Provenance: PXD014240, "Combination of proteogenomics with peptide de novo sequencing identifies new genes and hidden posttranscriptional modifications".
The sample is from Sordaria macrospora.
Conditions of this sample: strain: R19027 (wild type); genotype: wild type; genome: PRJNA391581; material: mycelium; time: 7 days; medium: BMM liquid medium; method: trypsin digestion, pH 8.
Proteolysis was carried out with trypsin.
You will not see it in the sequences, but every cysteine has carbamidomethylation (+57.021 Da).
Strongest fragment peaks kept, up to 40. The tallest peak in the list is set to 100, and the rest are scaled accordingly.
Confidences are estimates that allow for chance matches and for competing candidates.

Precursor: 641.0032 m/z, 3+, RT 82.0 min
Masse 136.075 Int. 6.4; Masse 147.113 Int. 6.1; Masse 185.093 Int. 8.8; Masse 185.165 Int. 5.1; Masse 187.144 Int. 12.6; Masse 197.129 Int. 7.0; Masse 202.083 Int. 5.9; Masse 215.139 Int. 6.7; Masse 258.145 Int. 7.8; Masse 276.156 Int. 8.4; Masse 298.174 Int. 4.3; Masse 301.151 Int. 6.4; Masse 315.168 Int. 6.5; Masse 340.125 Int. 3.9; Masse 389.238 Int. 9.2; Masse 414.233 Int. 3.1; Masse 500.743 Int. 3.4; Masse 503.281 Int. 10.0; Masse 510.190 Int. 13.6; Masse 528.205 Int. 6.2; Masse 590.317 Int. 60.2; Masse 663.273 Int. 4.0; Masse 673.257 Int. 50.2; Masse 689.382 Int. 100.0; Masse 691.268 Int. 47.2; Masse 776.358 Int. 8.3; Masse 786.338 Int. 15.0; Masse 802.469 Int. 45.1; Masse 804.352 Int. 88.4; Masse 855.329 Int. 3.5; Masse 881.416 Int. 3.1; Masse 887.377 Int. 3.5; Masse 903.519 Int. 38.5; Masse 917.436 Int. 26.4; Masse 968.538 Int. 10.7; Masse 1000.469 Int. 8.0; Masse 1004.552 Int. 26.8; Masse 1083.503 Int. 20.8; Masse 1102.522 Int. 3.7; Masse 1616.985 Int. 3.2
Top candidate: DSHSTYILTTLVSNLEK
Confidence: firm, 99%
Modified residues: none; Elemental formula: C84H137N21O30; Matched intensity: 91%; Backbone bonds with an ion: 13 of 16; Protein: DAGKc domain-containing protein (SMACR_01011, A0A8S8ZV22); Position in protein: 593-609; Taxon: Sordaria macrospora
Annotated peaks: 136.075 (Y immonium) | 147.113 (y1) | 187.144 (internal LT-CO) | 197.129 (internal LT-H2O) | 202.083 (internal SN) | 215.139 (internal LT) | 258.145 (y2-H2O) | 276.156 (y2) | 301.151 (internal VSN) | 315.168 (internal SNL) | 340.125 (b3) | 389.238 (y3) | 414.233 (internal LVSN) | 500.743 (b9-H2O++) | 503.281 (y4) | 510.190 (b5-H2O) | 528.205 (b5) | 590.317 (y5) | 663.273 (a6) | 673.257 (b6-H2O) | 689.382 (y6) | 691.268 (b6) | 776.358 (a7) | 786.338 (b7-H2O) | 802.469 (y7) | 804.352 (b7) | 903.519 (y8) | 917.436 (b8) | 1000.469 (b9-H2O) | 1004.552 (y9)